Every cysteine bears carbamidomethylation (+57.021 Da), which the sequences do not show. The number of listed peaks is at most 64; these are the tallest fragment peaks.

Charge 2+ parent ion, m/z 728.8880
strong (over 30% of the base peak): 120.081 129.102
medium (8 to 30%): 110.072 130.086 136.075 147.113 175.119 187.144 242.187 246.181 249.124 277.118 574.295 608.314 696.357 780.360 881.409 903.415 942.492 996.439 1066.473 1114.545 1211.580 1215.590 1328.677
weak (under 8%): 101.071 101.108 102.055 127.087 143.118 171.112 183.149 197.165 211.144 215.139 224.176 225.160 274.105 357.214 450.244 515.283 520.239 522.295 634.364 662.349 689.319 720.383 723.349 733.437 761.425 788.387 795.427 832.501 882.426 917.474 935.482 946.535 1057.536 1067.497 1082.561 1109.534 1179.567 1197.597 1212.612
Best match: KLTGDFVSSFEVK
Probability correct: 0.99
Modifications: none
Molecular formula: C67H105N15O21
Mass error: +0.3 ppm
Intensity explained: 52%
Bonds covered: 11 of 12
Annotated peaks: a_1 101.108 | immonium E 102.055 | immonium F 120.081 | y_1-H2O 129.102 | y_1-NH3 130.086 | y_1 147.113 | b_2-H2O 224.176 | b_2-NH3 225.160 | b_2 242.187 | y_2 246.181 | internal TGD 274.105 | y_3-H2O 357.214 | b_5 515.283 | y_4 522.295 | b_6 662.349 | y_6 696.357 | precursor-NH3++ 720.383 | b_7 761.425 | y_7 795.427 | b_9-H2O 917.474 | b_9 935.482 | y_8 942.492 | y_9 1057.536 | b_10 1082.561 | y_10 1114.545 | y_11-H2O 1197.597 | b_11 1211.580 | y_11 1215.590 | y_12 1328.677
Probable co-eluting peptide: FEIYDVDSPSQR (2+), giving y_1 175.119 | b_2 277.118 | y_5 574.295 | y_6 689.319 | y_7 788.387 | y_8 903.415 | b_9 1066.473 | y_10 1179.567

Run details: Sampled organism(s): Dreissena polymorpha. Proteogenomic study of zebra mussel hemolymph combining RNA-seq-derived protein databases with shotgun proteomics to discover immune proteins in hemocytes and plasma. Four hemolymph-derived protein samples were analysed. Digest: trypsin. Mass spectrometer used: Q Exactive.